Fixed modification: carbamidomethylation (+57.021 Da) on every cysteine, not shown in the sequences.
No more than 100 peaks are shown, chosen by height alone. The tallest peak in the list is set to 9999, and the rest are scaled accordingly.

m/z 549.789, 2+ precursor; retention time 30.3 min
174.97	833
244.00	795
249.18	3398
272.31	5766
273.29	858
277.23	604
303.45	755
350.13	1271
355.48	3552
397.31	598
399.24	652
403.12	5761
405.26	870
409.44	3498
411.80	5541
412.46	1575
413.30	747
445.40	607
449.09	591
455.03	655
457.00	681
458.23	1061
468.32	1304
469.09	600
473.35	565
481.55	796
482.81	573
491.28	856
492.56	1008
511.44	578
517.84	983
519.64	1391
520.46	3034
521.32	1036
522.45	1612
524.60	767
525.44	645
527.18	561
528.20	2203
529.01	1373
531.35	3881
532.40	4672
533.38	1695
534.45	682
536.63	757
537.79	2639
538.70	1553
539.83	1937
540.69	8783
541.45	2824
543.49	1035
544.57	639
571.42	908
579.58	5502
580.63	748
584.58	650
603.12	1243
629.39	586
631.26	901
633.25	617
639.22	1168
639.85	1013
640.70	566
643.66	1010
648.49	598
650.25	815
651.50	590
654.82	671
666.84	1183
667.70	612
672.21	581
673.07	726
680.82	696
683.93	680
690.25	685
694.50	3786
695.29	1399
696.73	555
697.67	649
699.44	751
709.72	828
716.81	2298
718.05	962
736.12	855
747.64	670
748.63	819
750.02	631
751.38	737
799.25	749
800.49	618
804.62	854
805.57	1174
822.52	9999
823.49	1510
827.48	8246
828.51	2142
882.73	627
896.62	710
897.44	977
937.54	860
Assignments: y2 = 272.31 | y3 = 409.44 | y4 = 522.45 | y5 = 579.58 | y6 = 694.50 | y7 = 822.52 | y7(2+) = 411.80 | b2 = 277.23 | b3 = 405.26 | b4 = 520.46 | b7 = 827.48 | a2 = 249.18 | a8 = 896.62 | precursor-18(2+) = 540.69 | b4 isotope = 521.32 | y5 isotope = 580.63 | y7 isotope = 823.49 | b7 isotope = 828.51
Top hit: YIQDGLHPR
Assignment confidence: high, 99%
Next best: none close
Mods: none
Molecular formula: C49H75N15O14
Share of listed intensity explained: 42%
Bond coverage: 6 of 8
Taxon: Trypanosoma brucei
Precursor neutral mass: 1097.563 Da

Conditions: The sample was prepared from Trypanosoma brucei. Digestion enzyme: trypsin. For these measurements the instrument was LTQ Orbitrap and fragmentation was done by CID. Expect fragment mass errors of up to 0.5 m/z.